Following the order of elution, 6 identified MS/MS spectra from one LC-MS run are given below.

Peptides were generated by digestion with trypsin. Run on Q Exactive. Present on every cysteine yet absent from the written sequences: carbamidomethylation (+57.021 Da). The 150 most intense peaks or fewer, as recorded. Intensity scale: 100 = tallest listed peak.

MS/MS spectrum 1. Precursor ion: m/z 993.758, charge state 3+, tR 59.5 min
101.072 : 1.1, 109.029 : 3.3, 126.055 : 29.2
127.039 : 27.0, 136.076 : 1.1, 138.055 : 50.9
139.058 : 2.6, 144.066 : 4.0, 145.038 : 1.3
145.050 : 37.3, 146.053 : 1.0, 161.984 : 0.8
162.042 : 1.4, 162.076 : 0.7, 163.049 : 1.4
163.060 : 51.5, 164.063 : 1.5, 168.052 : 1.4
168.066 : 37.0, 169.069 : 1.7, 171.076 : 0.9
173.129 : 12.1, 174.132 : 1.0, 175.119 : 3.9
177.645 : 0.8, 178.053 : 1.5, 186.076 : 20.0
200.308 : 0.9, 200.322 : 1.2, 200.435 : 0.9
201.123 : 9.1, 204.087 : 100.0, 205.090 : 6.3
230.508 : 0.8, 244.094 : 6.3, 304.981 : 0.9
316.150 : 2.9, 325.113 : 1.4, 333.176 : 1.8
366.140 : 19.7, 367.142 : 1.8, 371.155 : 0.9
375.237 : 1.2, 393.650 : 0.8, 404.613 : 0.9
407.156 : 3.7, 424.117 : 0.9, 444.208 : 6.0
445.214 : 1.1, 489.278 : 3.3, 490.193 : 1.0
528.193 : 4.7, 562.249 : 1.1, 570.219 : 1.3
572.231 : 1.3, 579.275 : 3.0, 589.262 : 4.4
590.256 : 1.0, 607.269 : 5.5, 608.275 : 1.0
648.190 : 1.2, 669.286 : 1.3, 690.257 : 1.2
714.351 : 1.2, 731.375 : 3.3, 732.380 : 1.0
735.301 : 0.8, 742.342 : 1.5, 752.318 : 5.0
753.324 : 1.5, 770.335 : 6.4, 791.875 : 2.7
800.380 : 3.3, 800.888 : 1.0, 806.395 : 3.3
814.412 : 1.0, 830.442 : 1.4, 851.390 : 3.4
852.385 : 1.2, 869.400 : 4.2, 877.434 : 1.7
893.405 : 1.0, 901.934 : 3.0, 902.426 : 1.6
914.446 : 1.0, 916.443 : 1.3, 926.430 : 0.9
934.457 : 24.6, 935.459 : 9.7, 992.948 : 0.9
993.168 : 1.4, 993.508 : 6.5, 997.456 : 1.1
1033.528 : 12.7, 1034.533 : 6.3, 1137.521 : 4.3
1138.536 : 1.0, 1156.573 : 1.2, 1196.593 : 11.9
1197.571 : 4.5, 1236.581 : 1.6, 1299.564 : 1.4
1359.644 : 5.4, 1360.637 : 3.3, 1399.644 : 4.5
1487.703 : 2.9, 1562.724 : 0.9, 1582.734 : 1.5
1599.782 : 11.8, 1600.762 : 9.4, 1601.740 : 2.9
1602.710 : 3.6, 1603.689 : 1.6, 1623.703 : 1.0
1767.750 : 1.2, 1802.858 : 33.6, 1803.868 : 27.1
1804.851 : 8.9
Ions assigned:
175.12 y1
375.24 y3
489.28 y4
731.38 y7
830.44 y8
1156.57 y10
1399.64 y12
201.12 b2
316.15 b3
444.21 b4
607.27 b5
770.34 b6
869.40 b7
997.46 b9
714.35 y7-NH3
589.26 b5-H2O
752.32 b6-H2O
851.39 b7-H2O
173.13 a2
579.28 a5
742.34 a6
138.06 oxonium HexNAc fragment
144.07 oxonium HexNAc fragment
168.07 oxonium HexNAc-2H2O
186.08 oxonium HexNAc-H2O
204.09 oxonium HexNAc
366.14 oxonium HexHexNAc
528.19 oxonium Hex2HexNAc
800.38 Y0++
901.93 Y1++
1599.78 Y0
1802.86 Y1
244.09 int. DQ
407.16 int. DQY
570.22 int. DQYY
101.07 immonium Q
136.08 immonium Y
139.06 oxonium HexNAc fragment isotope
169.07 oxonium HexNAc-2H2O isotope
174.13 a2 isotope
205.09 oxonium HexNAc isotope
367.14 oxonium HexHexNAc isotope
445.21 b4 isotope
608.28 b5 isotope
732.38 y7 isotope
753.32 b6-H2O isotope
800.89 Y0++ isotope
1803.87 Y1 isotope
Top hit: TVDQYYVGAN[Glycan:HexNAc2Hex6]NSIR selected as M+1 - 90%

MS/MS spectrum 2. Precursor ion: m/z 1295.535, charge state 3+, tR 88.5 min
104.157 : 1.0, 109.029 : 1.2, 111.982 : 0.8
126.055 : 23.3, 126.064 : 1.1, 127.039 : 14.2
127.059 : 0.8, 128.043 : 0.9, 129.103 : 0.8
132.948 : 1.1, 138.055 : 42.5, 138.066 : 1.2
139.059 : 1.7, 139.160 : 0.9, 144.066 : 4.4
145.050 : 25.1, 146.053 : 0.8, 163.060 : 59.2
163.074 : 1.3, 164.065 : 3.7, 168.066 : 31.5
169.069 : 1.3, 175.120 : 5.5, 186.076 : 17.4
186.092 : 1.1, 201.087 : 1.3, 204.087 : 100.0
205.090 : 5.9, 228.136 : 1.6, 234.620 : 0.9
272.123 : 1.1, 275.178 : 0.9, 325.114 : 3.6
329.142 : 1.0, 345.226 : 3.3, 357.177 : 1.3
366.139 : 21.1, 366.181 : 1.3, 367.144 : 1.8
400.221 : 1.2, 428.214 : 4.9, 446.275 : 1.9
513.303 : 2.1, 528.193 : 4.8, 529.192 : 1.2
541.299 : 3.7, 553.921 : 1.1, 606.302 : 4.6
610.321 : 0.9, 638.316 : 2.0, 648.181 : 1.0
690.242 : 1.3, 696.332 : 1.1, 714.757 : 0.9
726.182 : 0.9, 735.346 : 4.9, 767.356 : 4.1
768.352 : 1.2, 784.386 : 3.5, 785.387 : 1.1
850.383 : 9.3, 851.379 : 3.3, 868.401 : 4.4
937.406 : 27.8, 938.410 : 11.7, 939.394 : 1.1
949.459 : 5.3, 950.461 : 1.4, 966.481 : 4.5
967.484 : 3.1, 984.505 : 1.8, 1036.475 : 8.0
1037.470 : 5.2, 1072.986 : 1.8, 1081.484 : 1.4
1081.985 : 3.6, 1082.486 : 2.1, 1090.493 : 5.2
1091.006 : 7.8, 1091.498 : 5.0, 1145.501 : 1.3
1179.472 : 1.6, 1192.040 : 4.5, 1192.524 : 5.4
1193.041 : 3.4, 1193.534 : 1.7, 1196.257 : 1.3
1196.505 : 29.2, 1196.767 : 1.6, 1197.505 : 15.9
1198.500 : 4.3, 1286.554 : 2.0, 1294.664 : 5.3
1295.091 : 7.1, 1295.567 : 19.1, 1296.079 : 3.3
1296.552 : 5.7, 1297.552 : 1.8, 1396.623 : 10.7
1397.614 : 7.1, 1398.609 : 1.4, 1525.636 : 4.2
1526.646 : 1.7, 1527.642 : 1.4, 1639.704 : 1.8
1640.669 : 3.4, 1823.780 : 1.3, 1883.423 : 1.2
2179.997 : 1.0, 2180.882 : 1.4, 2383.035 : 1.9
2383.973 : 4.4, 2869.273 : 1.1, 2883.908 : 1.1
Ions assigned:
175.12 y1
345.23 y3
446.28 y4
606.30 y5
735.35 y6
850.38 y7
937.41 y8
1036.48 y9
1196.51 y10
1396.62 y12
1639.70 y14
228.14 b3
357.18 b4
428.21 b5
541.30 b6
784.39 b8
984.51 b10
1179.47 y10-NH3
638.32 b7-NH3
767.36 b8-NH3
868.40 b9-NH3
966.48 b10-H2O
400.22 a5
513.30 a6
138.06 oxonium HexNAc fragment
144.07 oxonium HexNAc fragment
168.07 oxonium HexNAc-2H2O
186.08 oxonium HexNAc-H2O
204.09 oxonium HexNAc
366.14 oxonium HexHexNAc
528.19 oxonium Hex2HexNAc
1090.49 Y0++
1192.04 Y1++
2180.00 Y0
201.09 int. AE
272.12 int. AEA
139.06 oxonium HexNAc fragment isotope
169.07 oxonium HexNAc-2H2O isotope
205.09 oxonium HexNAc isotope
367.14 oxonium HexHexNAc isotope
529.19 oxonium Hex2HexNAc isotope
785.39 b8 isotope
851.38 y7 isotope
938.41 y8 isotope
967.48 b10-H2O isotope
1037.47 y9 isotope
1197.51 y10 isotope
1198.50 y10 2nd isotope
Top hit: GVAEALN[Glycan:HexNAc2Hex8]ETVCVSDECTGLR selected as M+2 - 90%

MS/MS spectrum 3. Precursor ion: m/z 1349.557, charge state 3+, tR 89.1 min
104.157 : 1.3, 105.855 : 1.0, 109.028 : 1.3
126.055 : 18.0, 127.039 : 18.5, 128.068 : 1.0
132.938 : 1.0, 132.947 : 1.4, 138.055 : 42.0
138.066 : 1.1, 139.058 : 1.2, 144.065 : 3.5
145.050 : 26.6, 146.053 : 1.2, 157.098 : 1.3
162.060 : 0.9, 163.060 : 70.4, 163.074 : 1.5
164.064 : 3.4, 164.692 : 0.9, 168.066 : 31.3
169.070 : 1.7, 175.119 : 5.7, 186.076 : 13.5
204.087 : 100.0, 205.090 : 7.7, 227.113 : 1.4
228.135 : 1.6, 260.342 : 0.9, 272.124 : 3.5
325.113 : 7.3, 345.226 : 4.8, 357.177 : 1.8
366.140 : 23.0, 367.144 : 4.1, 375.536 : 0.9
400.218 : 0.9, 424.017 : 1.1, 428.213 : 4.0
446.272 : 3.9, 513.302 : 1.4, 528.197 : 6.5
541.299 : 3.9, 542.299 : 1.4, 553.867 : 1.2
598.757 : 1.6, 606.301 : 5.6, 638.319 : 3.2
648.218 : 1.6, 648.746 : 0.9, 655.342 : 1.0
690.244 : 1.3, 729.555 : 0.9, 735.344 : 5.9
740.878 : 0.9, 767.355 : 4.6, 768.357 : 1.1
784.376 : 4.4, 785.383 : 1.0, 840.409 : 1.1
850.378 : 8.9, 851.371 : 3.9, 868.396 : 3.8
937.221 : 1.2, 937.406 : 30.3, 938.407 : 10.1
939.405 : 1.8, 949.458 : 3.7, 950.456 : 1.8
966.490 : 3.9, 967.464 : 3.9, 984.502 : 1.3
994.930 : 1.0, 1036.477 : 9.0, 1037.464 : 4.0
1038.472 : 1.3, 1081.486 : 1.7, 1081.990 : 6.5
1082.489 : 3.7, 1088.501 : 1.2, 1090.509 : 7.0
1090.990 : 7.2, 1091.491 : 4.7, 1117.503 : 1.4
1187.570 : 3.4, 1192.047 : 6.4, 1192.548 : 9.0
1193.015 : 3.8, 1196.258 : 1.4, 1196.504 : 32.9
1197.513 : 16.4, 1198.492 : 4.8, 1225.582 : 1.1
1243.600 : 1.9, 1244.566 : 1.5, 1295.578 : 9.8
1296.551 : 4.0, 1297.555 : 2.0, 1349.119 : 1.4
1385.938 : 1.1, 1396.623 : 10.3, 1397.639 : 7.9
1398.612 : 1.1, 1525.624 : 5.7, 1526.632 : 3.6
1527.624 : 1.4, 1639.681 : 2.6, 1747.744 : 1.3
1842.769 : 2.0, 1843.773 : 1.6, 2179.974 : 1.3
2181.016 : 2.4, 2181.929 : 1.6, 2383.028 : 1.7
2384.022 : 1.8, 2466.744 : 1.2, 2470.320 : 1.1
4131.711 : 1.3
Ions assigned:
175.12 y1
345.23 y3
446.27 y4
606.30 y5
735.34 y6
850.38 y7
937.41 y8
1036.48 y9
1196.50 y10
598.76 y10++
1295.58 y11
1396.62 y12
157.10 b2
228.14 b3
357.18 b4
428.21 b5
541.30 b6
784.38 b8
984.50 b10
1243.60 b12
638.32 b7-NH3
767.36 b8-NH3
868.40 b9-NH3
966.49 b10-H2O
967.46 b10-NH3
1225.58 b12-H2O
400.22 a5
513.30 a6
138.06 oxonium HexNAc fragment
144.07 oxonium HexNAc fragment
168.07 oxonium HexNAc-2H2O
186.08 oxonium HexNAc-H2O
204.09 oxonium HexNAc
366.14 oxonium HexHexNAc
528.20 oxonium Hex2HexNAc
1090.51 Y0++
1192.05 Y1++
2179.97 Y0
272.12 int. AEA
139.06 oxonium HexNAc fragment isotope
169.07 oxonium HexNAc-2H2O isotope
205.09 oxonium HexNAc isotope
367.14 oxonium HexHexNAc isotope
542.30 b6 isotope
768.36 b8-NH3 isotope
785.38 b8 isotope
938.41 y8 isotope
939.41 y8 2nd isotope
1192.55 Y1++ isotope
1197.51 y10 isotope
Top hit: GVAEALNETVCVSDECTGLR, glycosylated (about 1867 Da of glycan, composition uncertain) - 90%

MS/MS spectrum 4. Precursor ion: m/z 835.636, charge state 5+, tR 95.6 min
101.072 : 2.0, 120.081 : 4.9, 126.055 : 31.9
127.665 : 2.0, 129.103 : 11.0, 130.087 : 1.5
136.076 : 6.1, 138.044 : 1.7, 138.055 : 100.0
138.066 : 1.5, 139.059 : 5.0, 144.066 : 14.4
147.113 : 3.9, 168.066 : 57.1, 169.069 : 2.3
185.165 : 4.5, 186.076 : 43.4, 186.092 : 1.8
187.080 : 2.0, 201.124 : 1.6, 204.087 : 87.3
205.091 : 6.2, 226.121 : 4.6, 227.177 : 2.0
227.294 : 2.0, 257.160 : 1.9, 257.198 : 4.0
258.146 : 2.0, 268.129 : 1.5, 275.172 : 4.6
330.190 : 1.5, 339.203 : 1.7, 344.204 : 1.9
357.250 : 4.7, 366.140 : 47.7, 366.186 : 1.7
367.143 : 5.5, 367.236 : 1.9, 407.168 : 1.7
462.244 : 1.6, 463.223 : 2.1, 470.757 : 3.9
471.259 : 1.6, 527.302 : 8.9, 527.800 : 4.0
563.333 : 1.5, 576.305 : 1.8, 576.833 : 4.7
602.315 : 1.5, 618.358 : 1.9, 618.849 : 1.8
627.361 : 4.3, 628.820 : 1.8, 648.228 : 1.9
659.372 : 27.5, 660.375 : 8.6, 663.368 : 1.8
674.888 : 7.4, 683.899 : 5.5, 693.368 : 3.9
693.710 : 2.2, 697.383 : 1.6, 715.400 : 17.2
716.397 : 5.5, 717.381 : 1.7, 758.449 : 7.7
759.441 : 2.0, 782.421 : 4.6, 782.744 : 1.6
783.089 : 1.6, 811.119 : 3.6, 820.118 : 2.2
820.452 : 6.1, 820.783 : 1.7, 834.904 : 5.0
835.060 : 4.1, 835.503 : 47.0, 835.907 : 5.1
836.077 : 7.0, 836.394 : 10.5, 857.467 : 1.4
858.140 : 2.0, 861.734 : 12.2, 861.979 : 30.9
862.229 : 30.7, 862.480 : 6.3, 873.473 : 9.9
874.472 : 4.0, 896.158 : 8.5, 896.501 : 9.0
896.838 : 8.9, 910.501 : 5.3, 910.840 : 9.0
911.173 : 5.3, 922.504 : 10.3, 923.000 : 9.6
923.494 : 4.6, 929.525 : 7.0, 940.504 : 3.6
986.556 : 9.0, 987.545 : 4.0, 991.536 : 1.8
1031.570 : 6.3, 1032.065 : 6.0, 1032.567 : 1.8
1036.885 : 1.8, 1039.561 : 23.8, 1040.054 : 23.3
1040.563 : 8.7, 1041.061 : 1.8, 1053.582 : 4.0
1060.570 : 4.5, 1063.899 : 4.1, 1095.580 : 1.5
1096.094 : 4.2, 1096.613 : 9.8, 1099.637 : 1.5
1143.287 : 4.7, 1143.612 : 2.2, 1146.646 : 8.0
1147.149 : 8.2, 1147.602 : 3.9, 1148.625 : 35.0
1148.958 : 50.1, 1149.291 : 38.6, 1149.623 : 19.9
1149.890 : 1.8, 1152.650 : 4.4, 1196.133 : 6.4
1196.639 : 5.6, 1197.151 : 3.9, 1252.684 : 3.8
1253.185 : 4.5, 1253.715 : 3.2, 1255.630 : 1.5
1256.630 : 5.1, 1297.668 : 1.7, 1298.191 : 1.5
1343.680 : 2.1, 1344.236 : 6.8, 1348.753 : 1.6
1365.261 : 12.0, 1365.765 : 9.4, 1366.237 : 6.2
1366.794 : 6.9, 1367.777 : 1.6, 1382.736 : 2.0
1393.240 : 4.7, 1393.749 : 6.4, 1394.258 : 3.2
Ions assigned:
147.11 y1
275.17 y2
659.37 y6
330.19 y6++
758.45 y7
873.47 y8
986.56 y9
663.37 y12++
1382.74 y13
922.50 y17++
1039.56 y19++
693.37 y19+++
1096.09 y20++
1196.13 y22++
1252.68 y23++
1365.26 y25++
910.50 y25+++
257.20 b2
129.10 b2++
715.40 b6
940.50 b8
470.76 b8++
1053.58 b9
527.30 b9++
1152.65 b10
576.83 b10++
1253.72 b11
627.36 b11++
1366.79 b12
683.90 b12++
1031.57 b18++
782.42 b21+++
820.12 b22+++
896.16 b24+++
1393.24 b25++
257.16 y2-H2O
258.15 y2-NH3
697.38 b6-H2O
462.24 b8-NH3++
618.36 b11-H2O++
618.85 b11-NH3++
674.89 b12-H2O++
138.06 oxonium HexNAc fragment
144.07 oxonium HexNAc fragment
168.07 oxonium HexNAc-2H2O
186.08 oxonium HexNAc-H2O
204.09 oxonium HexNAc
366.14 oxonium HexHexNAc
861.73 Y0++++
1148.63 Y0+++
201.12 int. VT
226.12 int. PQ
227.18 int. IL
339.20 int. LPQ
101.07 immonium Q
139.06 oxonium HexNAc fragment isotope
169.07 oxonium HexNAc-2H2O isotope
187.08 oxonium HexNAc-H2O isotope
205.09 oxonium HexNAc isotope
367.14 oxonium HexHexNAc isotope
471.26 b8++ isotope
527.80 b9++ isotope
660.38 y6 isotope
716.40 b6 isotope
820.45 b22+++ isotope
820.78 b22+++ 2nd isotope
861.98 Y0++++ isotope
862.23 Y0++++ 2nd isotope
862.48 Y0++++ 3rd isotope
874.47 y8 isotope
910.84 y25+++ isotope
911.17 y25+++ 2nd isotope
923.00 y17++ isotope
923.49 y17++ 2nd isotope
1032.07 b18++ isotope
1032.57 b18++ 2nd isotope
1040.05 y19++ isotope
1040.56 y19++ 2nd isotope
1041.06 y19++ 3rd isotope
1148.96 Y0+++ isotope
1149.29 Y0+++ 2nd isotope
1149.62 Y0+++ 3rd isotope
1196.64 y22++ isotope
1253.19 y23++ isotope
1365.77 y25++ isotope
1393.75 b25++ isotope
1394.26 b25++ 2nd isotope
Top hit: KKTDELPQLVTLPHPNLHGPEILDVPSTVQK with O-linked sugar of composition HexNAc2Hex2 (+730.264 Da) (unlocalised) - 90%

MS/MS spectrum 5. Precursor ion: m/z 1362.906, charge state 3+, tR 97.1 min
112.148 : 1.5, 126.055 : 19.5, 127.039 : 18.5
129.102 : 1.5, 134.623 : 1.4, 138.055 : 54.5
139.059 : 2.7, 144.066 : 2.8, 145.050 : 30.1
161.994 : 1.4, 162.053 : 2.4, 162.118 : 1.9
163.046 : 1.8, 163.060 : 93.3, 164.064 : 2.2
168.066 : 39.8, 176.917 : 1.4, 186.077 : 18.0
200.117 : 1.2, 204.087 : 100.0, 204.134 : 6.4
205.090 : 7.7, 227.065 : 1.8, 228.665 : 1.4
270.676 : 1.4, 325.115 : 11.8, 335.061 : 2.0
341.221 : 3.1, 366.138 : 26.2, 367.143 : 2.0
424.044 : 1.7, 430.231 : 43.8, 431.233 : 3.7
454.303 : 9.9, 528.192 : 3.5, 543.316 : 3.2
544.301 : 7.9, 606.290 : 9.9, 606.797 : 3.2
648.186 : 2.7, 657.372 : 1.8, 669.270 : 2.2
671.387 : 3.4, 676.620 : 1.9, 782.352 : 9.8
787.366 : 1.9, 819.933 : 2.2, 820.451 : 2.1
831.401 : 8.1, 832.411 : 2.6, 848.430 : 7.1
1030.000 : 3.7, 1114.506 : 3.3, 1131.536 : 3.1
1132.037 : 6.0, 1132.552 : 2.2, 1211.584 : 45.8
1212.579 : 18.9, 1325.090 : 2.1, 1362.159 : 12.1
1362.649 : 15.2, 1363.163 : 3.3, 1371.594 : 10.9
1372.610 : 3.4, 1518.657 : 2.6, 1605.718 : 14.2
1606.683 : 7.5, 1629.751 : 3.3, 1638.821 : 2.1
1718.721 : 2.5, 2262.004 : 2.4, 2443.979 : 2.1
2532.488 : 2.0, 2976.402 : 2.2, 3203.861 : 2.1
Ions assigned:
204.13 y2
430.23 y4
543.32 y5
1114.51 y10
1211.58 y11
606.29 y11++
1371.59 y12
1518.66 y13
1605.72 y14
341.22 b3
454.30 b4
848.43 b7
1629.75 b14
129.10 y1-H2O
671.39 b6-NH3
831.40 b7-NH3
138.06 oxonium HexNAc fragment
144.07 oxonium HexNAc fragment
168.07 oxonium HexNAc-2H2O
186.08 oxonium HexNAc-H2O
204.09 oxonium HexNAc
366.14 oxonium HexHexNAc
528.19 oxonium Hex2HexNAc
1030.00 Y0++
1131.54 Y1++
669.27 int. PPTEED
139.06 oxonium HexNAc fragment isotope
205.09 oxonium HexNAc isotope
367.14 oxonium HexHexNAc isotope
431.23 y4 isotope
606.80 y11++ isotope
832.41 b7-NH3 isotope
1132.04 Y1++ isotope
1212.58 y11 isotope
Top hit: LLN[Glycan:HexNAc2Hex10]ISFCPPTEEDIPEGK selected as M+1 - 90%

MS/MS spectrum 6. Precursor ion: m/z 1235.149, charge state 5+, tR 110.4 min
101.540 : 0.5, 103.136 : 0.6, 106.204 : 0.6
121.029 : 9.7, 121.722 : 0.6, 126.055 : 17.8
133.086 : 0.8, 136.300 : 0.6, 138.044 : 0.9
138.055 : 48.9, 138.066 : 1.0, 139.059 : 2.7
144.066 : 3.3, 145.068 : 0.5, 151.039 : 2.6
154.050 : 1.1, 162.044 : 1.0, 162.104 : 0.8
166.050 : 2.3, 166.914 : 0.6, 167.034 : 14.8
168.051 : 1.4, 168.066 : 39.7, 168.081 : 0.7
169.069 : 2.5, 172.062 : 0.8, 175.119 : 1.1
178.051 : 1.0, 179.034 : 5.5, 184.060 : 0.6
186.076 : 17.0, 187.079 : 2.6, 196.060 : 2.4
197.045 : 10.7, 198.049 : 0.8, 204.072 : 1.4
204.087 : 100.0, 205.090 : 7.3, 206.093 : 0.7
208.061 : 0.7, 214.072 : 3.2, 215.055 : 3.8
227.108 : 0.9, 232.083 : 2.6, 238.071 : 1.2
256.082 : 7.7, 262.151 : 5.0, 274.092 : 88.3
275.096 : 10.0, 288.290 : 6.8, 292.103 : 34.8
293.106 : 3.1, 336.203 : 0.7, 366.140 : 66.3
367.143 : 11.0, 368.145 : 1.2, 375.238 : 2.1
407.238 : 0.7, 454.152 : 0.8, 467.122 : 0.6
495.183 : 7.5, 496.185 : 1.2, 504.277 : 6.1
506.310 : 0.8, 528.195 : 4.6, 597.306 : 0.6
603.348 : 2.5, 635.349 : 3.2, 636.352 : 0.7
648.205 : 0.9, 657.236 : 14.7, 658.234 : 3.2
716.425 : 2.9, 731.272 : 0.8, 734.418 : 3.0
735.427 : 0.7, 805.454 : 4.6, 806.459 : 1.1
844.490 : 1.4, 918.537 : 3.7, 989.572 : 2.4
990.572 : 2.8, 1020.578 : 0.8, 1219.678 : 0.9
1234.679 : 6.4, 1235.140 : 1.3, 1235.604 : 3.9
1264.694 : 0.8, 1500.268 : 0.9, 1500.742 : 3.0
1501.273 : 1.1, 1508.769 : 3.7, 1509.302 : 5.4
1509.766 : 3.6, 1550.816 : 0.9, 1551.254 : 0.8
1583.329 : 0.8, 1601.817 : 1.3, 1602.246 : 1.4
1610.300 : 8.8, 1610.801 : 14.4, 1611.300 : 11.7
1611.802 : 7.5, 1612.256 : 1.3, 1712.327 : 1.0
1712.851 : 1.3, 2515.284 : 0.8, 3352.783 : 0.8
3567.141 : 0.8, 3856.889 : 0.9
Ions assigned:
175.12 y1
262.15 y2
375.24 y3
504.28 y4
603.35 y5
716.43 y6
844.49 y7
635.35 b6
734.42 b7
805.45 b8
918.54 b9
989.57 b10
138.06 oxonium HexNAc fragment
144.07 oxonium HexNAc fragment
168.07 oxonium HexNAc-2H2O
186.08 oxonium HexNAc-H2O
204.09 oxonium HexNAc
274.09 oxonium NeuAc-H2O
292.10 oxonium NeuAc
366.14 oxonium HexHexNAc
528.20 oxonium Hex2HexNAc
657.24 oxonium HexHexNAcNeuAc
1508.77 Y0++
1610.30 Y1++
1235.14 p^5
407.24 int. VHAV
139.06 oxonium HexNAc fragment isotope
145.07 oxonium HexNAc fragment isotope
169.07 oxonium HexNAc-2H2O isotope
187.08 oxonium HexNAc-H2O isotope
205.09 oxonium HexNAc isotope
206.09 oxonium HexNAc 2nd isotope
275.10 oxonium NeuAc-H2O isotope
293.11 oxonium NeuAc isotope
367.14 oxonium HexHexNAc isotope
368.15 oxonium HexHexNAc 2nd isotope
636.35 b6 isotope
658.23 oxonium HexHexNAcNeuAc isotope
735.43 b7 isotope
806.46 b8 isotope
990.57 b10 isotope
1610.80 Y1++ isotope
1611.30 Y1++ 2nd isotope
1611.80 Y1++ 3rd isotope
Top hit: VVHAVEVALATFNAESNGSYLQLVEISR, glycosylated (about 3155 Da of glycan, composition uncertain) - 90%